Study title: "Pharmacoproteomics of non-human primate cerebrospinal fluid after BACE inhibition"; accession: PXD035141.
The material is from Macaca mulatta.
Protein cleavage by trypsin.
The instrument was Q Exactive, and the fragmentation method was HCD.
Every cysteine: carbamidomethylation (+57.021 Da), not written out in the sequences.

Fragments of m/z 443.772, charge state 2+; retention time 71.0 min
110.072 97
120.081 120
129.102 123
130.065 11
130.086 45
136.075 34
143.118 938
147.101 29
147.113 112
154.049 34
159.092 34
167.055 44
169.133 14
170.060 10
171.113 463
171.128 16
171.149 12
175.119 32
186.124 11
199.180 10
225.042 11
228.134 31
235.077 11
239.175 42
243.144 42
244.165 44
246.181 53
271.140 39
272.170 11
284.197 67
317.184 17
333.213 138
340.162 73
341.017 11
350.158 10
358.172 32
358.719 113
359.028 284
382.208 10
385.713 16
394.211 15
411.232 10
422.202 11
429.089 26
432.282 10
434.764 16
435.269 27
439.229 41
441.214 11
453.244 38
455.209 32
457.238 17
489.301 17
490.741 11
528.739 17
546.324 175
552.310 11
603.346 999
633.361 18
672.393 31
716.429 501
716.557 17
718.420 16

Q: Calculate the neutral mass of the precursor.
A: 885.529 Da, where the mass equals 2 times (m/z − 1.00728).

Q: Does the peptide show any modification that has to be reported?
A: None to report.

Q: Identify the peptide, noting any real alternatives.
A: GLLGGGVSVK
Match confidence: high
Runners-up: -

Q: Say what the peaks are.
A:
147.113 → y1+
246.181 → y2+
333.213 → y3+
432.282 → y4+
489.301 → y5+
546.324 → y6+
603.346 → y7+
716.429 → y8+
358.719 → y8++
171.113 → b2+
284.197 → b3+
129.102 → y1-H2O+
130.086 → y1-NH3+
143.118 → a2+
434.764 → precursor-H2O++
228.134 → int LGG
271.140 → int GGGV

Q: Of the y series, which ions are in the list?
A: y1, y2, y3, y4, y5, y6, y7 and y8.

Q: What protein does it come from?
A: Properdin (CFP, F7CGG5), residues 45 to 54 (shared; other genes: 1).

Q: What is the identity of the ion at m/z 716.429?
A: The ion y8+ accounts for m/z 716.429: the last 8 residues (LGGGVSVK), charge 1+.

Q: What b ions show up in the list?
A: b2 and b3.